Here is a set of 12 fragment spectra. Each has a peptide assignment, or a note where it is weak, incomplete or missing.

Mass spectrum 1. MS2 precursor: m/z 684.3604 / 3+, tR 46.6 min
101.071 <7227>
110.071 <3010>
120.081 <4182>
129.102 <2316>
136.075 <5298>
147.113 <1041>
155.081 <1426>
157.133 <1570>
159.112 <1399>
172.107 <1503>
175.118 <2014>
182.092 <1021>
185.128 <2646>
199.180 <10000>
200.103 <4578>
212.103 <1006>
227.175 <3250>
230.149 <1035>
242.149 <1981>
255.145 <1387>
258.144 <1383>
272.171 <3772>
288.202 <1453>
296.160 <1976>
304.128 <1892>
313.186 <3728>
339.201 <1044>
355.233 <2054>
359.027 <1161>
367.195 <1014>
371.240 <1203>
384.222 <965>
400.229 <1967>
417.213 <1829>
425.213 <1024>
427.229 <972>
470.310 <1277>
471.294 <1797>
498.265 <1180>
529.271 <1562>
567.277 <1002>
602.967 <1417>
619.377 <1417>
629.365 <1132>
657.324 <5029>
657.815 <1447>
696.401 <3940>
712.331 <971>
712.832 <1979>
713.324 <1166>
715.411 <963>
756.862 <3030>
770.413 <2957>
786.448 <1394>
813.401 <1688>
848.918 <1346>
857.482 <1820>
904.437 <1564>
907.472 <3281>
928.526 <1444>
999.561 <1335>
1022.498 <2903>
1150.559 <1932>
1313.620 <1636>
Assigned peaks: 101.07 is immonium Q | 110.07 is immonium H | 136.08 is immonium Y | 157.13 is AL-CO internal | 172.11 is QA-CO internal | 175.12 is y1 | 185.13 is AL internal | 199.18 is a2 | 200.10 is QA internal | 227.18 is b2 | 242.15 is LQ internal | 255.15 is y2-NH3 | 272.17 is y2 | 313.19 is LQA internal | 355.23 is b3 | 384.22 is QALA internal | 400.23 is y3 | 529.27 is y4 | 657.32 is y5 | 712.33 is y11-H2O 2+ | 712.83 is y11-NH3 2+ | 756.86 is y12 2+ | 770.41 is y6 | 813.40 is y13 2+ | 848.92 is y14 2+ | 904.44 is y15-NH3 2+ | 907.47 is y7 | 1022.50 is y8 | 1150.56 is y9 | 1313.62 is y10
Candidates:
  LLQALAQYQN[Deamidated]HLQEQPR (confidence 98%)
Molecular formula: C90H143N27O28

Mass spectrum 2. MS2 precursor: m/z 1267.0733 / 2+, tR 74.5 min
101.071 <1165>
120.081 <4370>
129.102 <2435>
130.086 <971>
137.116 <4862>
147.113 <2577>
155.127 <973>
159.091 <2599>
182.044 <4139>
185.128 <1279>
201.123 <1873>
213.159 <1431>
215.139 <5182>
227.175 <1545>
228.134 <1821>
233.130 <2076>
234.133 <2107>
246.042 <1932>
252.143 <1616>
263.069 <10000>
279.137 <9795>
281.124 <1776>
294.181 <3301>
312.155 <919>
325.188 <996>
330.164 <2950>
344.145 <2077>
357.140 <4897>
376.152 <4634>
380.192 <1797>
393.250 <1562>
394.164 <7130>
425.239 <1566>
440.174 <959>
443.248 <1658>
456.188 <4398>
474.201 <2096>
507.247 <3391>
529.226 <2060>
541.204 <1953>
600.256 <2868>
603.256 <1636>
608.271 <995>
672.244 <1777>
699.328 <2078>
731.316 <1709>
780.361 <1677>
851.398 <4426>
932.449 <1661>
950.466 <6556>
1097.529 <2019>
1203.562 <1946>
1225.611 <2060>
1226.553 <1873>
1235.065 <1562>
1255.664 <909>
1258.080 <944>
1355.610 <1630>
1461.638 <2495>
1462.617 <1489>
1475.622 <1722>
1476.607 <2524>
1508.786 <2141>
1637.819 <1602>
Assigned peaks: 120.08 is immonium F | 215.14 is y2-CH4SO | 234.13 is b2-H2O | 252.14 is b2 | 279.14 is y2 | 330.16 is y3-CH4SO | 344.15 is DDL internal | 357.14 is PSGD internal | 376.15 is y3-H2O | 394.16 is y3 | 443.25 is y4-CH4SO | 507.25 is y4 | 529.23 is PSGDTA internal | 608.27 is b6 | 780.36 is b8 | 851.40 is b9 | 932.45 is b10-H2O | 950.47 is b10 | 1097.53 is b11 | 1235.07 is p-CH4SO 2+ | 1355.61 is b13
Candidates:
  DK[Label:13C(6)15N(2)]PSGDTAAVFEEGGDVDDLLDM[Oxidation]I (confidence 90%)
Molecular formula: C100[13C]6H165N23[15N]2O44S

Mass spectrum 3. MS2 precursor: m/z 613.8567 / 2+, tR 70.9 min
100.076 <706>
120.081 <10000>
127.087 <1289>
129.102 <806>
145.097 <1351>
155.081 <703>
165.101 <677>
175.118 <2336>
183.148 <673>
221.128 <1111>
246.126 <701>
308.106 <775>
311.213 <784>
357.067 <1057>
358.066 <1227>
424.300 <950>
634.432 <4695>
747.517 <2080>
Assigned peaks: 120.08 is immonium F | 145.10 is a2 | 155.08 is b2-H2O | 308.11 is FC[Carbamidomethyl] internal | 311.21 is y3 | 424.30 is y4 | 634.43 is y6 | 747.52 is y7
Candidates:
  ATFC[Carbamidomethyl]LPILGVK[Label:13C(6)15N(2)] (confidence 80%)

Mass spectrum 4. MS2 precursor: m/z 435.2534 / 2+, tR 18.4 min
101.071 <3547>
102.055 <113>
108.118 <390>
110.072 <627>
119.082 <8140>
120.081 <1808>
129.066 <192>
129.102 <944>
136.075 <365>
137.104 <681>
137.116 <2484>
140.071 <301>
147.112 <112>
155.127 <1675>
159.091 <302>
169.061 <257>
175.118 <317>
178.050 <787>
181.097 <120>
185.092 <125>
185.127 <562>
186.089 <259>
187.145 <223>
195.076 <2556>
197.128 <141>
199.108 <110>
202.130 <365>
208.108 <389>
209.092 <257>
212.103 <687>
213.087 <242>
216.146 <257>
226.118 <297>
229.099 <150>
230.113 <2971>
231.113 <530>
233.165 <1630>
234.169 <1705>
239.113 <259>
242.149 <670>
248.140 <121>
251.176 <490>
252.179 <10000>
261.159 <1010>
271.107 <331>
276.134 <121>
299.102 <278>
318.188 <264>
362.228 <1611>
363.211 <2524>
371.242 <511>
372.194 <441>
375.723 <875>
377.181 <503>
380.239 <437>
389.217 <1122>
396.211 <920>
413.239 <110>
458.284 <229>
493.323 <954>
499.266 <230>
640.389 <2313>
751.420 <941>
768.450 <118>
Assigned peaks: 101.07 is immonium Q | 120.08 is immonium F | 137.12 is y1-H2O | 155.13 is y1 | 212.10 is b2-H2O | 213.09 is b2-NH3 | 230.11 is b2 | 234.17 is y2-H2O | 252.18 is y2 | 362.23 is y3-H2O | 363.21 is y3-NH3 | 377.18 is b3 | 380.24 is y3 | 389.22 is QFL internal | 493.32 is y4 | 640.39 is y5 | 751.42 is y6-NH3 | 768.45 is y6
Candidates:
  TQFLQPK[Label:13C(6)15N(2)] (confidence 99%)
Molecular formula: C34[13C]6H64N8[15N]2O11

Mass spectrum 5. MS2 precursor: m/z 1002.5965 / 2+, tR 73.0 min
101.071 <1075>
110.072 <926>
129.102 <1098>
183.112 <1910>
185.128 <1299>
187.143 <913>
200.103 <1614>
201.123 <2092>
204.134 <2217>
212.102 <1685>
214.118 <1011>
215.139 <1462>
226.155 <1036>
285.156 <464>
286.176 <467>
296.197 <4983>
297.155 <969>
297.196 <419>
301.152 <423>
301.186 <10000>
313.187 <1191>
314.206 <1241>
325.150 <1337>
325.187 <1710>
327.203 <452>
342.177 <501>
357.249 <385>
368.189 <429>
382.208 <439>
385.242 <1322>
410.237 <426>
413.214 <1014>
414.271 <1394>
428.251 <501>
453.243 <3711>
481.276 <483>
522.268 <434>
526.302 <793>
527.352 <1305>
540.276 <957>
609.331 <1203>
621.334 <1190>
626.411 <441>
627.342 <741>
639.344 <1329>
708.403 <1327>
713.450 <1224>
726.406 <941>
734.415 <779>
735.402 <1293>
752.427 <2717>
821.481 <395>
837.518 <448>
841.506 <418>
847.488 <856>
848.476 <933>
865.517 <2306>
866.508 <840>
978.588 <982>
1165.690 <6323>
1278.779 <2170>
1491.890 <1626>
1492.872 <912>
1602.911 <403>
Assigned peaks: 101.07 is a1 | 110.07 is immonium H | 185.13 is y1 | 481.28 is y3-NH3 | 708.40 is b6-H2O | 726.41 is b6 | 821.48 is b7-H2O | 1165.69 is b10 | 1278.78 is b11
Candidates:
  QLK[Label:13C(6)15N(2)]HPNLVNLIEVFR[Label:13C(6)15N(4)]R[Label:13C(6)15N(4)] (confidence 15%)
  QLK[Label:13C(6)15N(2)]HPNLVNLLEVFR[Label:13C(6)15N(4)]R[Label:13C(6)15N(4)] (confidence 15%)

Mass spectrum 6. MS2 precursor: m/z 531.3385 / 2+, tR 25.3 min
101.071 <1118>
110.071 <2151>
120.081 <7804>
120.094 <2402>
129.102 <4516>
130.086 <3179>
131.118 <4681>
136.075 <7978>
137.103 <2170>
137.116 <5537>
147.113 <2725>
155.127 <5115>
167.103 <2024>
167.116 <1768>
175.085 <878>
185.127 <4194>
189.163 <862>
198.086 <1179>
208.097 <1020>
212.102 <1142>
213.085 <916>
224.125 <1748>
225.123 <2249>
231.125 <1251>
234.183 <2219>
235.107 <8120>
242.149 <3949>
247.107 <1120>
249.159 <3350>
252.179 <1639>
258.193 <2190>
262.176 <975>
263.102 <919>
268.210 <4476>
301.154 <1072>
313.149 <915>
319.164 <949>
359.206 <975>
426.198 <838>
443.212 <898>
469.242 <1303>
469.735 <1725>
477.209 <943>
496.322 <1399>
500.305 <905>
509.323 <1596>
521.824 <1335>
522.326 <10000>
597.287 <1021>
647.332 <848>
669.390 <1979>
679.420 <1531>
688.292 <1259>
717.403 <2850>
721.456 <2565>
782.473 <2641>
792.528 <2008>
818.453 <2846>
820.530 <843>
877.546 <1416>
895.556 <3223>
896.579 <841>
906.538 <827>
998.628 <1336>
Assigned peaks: 167.12 is y1-H2O | 185.13 is y1 | 225.12 is y2-NH3 | 242.15 is y2 | 522.33 is p-H2O 2+ | 669.39 is y7 | 721.46 is b7 | 782.47 is y8 | 792.53 is a8 | 820.53 is b8 | 877.55 is b9 | 895.56 is y9
Candidates:
  R[Label:13C(6)15N(4)]LITGLGVGR[Label:13C(6)15N(4)] (confidence 99%)
Molecular formula: C33[13C]12H84N8[15N]8O12

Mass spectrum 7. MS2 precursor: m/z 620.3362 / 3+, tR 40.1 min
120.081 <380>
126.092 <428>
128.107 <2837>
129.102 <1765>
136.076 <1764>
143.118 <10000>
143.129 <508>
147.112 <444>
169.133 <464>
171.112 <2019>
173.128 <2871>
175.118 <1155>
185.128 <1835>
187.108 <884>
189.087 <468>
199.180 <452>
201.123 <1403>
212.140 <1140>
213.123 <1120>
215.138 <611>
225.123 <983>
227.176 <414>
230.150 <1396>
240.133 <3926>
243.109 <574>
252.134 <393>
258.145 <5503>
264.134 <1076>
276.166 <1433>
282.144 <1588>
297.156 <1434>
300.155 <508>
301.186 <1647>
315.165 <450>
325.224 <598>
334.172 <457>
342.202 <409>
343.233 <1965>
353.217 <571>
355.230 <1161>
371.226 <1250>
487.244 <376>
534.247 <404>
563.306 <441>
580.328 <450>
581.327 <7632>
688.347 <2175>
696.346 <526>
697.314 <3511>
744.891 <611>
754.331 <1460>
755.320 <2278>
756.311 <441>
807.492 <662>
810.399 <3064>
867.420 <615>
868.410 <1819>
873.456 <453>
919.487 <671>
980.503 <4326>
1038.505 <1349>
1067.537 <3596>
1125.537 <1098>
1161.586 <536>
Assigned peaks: 143.12 is a2 | 171.11 is b2 | 173.13 is SL-CO internal | 185.13 is y1 | 199.18 is LI-CO internal | 201.12 is SL internal | 227.18 is LI internal | 230.15 is a3 | 240.13 is b3-H2O | 243.11 is NQ internal | 258.15 is b3 | 282.14 is EGL-H2O internal | 300.16 is EGL internal | 342.20 is LID internal | 343.23 is a4 | 353.22 is b4-H2O | 355.23 is y3 | 371.23 is b4 | 563.31 is y5-H2O | 581.33 is y5 | 688.35 is y12 2+ | 696.35 is y6 | 744.89 is y13 2+ | 873.46 is y16 2+ | 919.49 is y8 | 1161.59 is y10
Candidates:
  IGSLIDVNQSK[Label:13C(6)15N(2)]DPEGLR[Label:13C(6)15N(4)] (confidence 99%)
Molecular formula: C66[13C]12H133N17[15N]6O28

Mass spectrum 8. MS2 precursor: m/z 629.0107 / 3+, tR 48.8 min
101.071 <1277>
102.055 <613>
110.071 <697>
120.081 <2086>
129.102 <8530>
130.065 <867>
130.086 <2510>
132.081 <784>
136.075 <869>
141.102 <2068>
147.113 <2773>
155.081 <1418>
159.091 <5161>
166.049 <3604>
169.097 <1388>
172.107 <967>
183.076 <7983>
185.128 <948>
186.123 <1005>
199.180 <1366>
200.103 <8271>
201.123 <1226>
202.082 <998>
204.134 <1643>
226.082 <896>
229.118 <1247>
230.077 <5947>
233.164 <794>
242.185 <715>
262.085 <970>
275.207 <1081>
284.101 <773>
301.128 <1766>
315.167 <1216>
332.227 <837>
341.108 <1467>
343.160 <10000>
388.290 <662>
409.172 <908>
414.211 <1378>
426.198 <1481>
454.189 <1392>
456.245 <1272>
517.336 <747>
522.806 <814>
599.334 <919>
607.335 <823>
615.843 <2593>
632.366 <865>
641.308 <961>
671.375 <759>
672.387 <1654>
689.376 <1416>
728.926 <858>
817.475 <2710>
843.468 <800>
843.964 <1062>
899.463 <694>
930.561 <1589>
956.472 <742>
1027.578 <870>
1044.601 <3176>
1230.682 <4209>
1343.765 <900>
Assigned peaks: 101.07 is immonium Q | 102.06 is immonium E | 129.10 is y1-H2O | 130.09 is y1-NH3 | 147.11 is y1 | 159.09 is immonium W | 172.11 is a2 | 183.08 is b2-NH3 | 200.10 is b2 | 201.12 is DL-CO internal | 202.08 is ND-CO internal | 229.12 is DL internal | 230.08 is ND internal | 242.19 is IK internal | 275.21 is y2 | 301.13 is WN internal | 343.16 is NDL internal | 388.29 is y3 | 414.21 is IWN internal | 456.25 is NDLI internal | 517.34 is y4 | 522.81 is y8 2+ | 607.34 is y9-NH3 2+ | 615.84 is y9 2+ | 671.38 is y5-H2O | 672.39 is y10 2+ | 689.38 is y5 | 728.93 is y11 2+ | 817.48 is y6 | 843.47 is y13 2+ | 843.96 is y13 2+ M+1 | 930.56 is y7 | 1027.58 is y8-NH3 | 1044.60 is y8 | 1230.68 is y9 | 1343.77 is y10
Candidates:
  AQNDLIWNIKD[Carbamidomethyl]ELKK (confidence 65%)

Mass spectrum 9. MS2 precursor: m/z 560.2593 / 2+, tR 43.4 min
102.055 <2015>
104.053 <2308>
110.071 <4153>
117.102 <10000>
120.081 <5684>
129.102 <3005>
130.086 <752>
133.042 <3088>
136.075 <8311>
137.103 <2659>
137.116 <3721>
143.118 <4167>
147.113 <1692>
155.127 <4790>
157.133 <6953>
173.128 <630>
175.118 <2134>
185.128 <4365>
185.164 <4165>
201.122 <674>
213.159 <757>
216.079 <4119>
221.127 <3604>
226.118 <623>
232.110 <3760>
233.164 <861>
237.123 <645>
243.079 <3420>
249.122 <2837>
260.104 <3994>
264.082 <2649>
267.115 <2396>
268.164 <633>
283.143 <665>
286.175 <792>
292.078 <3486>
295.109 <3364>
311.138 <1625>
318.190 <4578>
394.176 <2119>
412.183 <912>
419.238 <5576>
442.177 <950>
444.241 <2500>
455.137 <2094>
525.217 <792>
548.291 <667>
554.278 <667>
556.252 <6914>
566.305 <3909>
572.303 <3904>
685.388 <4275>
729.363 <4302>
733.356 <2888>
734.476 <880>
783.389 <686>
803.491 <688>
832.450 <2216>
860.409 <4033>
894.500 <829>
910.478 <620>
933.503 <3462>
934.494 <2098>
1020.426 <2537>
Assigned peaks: 104.05 is immonium M | 120.08 is immonium F | 133.04 is immonium C(cam) | 136.08 is immonium Y | 137.12 is y1-H2O | 155.13 is y1 | 232.11 is a2 | 260.10 is b2 | 318.19 is y2 | 394.18 is YFT-H2O internal | 412.18 is YFT internal | 419.24 is y3 | 442.18 is MYF internal | 548.29 is y4-H2O | 566.31 is y4 | 729.36 is y5 | 860.41 is y6 | 1020.43 is y7
Candidates:
  VC[Carbamidomethyl]MYFTYK[Label:13C(6)15N(2)] (confidence 99%)
Molecular formula: C46[13C]6H74N8[15N]2O13S2

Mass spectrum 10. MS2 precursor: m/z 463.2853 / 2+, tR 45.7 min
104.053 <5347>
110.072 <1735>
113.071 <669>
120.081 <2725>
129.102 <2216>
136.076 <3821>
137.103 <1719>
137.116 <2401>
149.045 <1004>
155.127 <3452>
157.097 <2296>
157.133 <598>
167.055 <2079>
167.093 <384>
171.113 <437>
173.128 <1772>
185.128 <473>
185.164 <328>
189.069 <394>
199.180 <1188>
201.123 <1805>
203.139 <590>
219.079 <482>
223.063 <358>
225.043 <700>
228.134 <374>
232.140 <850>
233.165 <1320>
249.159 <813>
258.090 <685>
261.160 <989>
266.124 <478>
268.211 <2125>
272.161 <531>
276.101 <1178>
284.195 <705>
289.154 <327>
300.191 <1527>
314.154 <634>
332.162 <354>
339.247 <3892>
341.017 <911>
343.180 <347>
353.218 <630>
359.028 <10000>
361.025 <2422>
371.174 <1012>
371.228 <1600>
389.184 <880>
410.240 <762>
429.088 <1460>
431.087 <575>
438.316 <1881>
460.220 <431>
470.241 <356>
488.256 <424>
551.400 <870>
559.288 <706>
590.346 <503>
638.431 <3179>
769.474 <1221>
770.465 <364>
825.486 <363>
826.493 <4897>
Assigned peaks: 104.05 is immonium M | 129.10 is a2 | 137.12 is y1-H2O | 155.13 is y1 | 157.10 is b2 | 258.09 is GMS-H2O internal | 268.21 is y2 | 276.10 is GMS internal | 284.20 is LVA internal | 300.19 is SLV internal | 314.15 is MSL-H2O internal | 332.16 is MSL internal | 339.25 is y3 | 371.23 is SLVA internal | 389.18 is GMSL internal | 438.32 is y4 | 470.24 is b5-H2O | 488.26 is b5 | 551.40 is y5 | 638.43 is y6 | 769.47 is y7 | 826.49 is y8
Candidates:
  VGMSLVALK[Label:13C(6)15N(2)] (confidence 99%)
Molecular formula: C35[13C]6H76N8[15N]2O11S

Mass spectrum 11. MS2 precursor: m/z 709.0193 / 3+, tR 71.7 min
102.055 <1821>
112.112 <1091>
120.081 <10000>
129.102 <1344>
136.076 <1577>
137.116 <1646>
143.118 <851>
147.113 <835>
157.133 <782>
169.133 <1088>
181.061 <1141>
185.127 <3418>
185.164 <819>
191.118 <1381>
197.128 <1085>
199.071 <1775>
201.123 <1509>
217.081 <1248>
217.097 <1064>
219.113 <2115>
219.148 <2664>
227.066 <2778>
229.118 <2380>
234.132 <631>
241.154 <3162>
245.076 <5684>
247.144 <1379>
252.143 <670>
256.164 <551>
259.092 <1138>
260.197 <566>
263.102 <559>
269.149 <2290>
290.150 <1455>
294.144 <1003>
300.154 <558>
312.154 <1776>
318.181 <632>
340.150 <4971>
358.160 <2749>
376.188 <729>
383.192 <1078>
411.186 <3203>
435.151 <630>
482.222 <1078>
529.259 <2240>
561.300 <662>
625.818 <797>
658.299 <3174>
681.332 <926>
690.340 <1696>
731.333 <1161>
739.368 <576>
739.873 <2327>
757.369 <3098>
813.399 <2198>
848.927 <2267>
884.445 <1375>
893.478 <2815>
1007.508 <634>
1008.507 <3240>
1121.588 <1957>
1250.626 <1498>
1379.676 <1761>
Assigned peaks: 102.06 is a1 | 120.08 is immonium F | 185.13 is y1 | 191.12 is AF-CO internal | 201.12 is DL-CO internal | 217.08 is a2 | 219.11 is AF internal | 219.15 is FV-CO internal | 227.07 is b2-H2O | 229.12 is DL internal | 245.08 is b2 | 247.14 is FV internal | 252.14 is DK[Label:13C(6)15N(2)] internal | 256.16 is LAA internal | 259.09 is EE internal | 290.15 is AAF internal | 300.15 is DLA internal | 318.18 is AFV internal | 340.15 is b3-H2O | 358.16 is b3 | 376.19 is FVE internal | 411.19 is b4-H2O | 482.22 is b5-H2O | 529.26 is y4 | 561.30 is y9 2+ | 625.82 is y10 2+ | 658.30 is y5 | 681.33 is y11-H2O 2+ | 690.34 is y11 2+ | 739.87 is y12 2+ | 757.37 is y6 | 848.93 is y14 2+ | 884.45 is y15 2+ | 893.48 is y7 | 1008.51 is y8 | 1121.59 is y9 | 1250.63 is y10 | 1379.68 is y11
Candidates:
  EDLAAFVEELDK[Label:13C(6)15N(2)]VESQER[Label:13C(6)15N(4)] (confidence 99%)
Molecular formula: C78[13C]12H143N17[15N]6O35

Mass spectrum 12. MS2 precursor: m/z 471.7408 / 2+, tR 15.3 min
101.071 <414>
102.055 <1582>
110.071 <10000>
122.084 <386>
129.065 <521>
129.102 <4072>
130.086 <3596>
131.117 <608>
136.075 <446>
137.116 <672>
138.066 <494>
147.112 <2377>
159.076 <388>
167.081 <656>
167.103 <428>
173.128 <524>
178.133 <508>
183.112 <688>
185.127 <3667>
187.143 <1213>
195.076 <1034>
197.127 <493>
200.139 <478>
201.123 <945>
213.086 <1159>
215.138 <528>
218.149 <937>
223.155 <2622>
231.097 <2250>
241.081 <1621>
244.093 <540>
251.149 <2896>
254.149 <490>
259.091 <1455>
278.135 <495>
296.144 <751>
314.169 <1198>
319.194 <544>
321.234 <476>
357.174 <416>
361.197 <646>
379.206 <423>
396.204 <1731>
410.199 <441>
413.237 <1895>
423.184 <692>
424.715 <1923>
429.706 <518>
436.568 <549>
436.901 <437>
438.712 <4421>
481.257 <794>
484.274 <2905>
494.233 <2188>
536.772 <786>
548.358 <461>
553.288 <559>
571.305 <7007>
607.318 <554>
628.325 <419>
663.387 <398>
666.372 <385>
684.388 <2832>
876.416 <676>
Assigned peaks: 102.06 is a1 | 185.13 is y1 | 231.10 is a2 | 241.08 is b2-H2O | 259.09 is b2 | 314.17 is y2 | 413.24 is y3 | 484.27 is y4 | 571.31 is y5 | 666.37 is y6-H2O | 684.39 is y6
Candidates:
  EELSAVER[Label:13C(6)15N(4)] (confidence 99%)
Molecular formula: C32[13C]6H65N7[15N]4O16

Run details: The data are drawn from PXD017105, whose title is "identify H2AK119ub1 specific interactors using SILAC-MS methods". Sample organism: Homo sapiens. Protease used: trypsin. Instrument: Q Exactive; fragmentation: HCD.